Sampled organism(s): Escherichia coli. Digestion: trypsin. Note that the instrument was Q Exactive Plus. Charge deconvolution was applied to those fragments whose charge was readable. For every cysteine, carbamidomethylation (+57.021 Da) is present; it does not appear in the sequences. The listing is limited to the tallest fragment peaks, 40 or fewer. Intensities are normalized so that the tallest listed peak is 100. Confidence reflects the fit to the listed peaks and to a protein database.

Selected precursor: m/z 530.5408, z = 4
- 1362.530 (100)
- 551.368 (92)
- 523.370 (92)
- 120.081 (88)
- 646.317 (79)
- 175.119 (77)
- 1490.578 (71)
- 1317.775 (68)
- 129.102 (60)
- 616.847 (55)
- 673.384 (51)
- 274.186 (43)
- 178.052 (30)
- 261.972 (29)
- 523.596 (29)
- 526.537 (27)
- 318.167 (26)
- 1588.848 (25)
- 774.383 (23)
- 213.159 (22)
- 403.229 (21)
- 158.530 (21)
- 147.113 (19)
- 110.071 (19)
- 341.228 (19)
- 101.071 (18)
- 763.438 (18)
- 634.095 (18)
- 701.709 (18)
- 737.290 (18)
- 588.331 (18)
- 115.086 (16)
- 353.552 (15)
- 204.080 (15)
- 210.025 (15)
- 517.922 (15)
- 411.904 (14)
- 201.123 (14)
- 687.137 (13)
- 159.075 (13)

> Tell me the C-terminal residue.
Arginine (R)

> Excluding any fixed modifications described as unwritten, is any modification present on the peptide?
No, there is none to report.

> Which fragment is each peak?
imm. Q 101.071
imm. H 110.071
imm. F 120.081
y1 175.119
y2 274.186
b3 341.228
y3 403.229
a5 523.370
y13+++ 523.596
b5 551.368
b10++ 588.331
b11++ 616.847
y5 646.317
b12++ 673.384
b7 763.438
y6 774.383
b14 1588.848

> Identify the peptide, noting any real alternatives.
ALRPLPDKFHGLQDQEVR
ID confidence: 0.99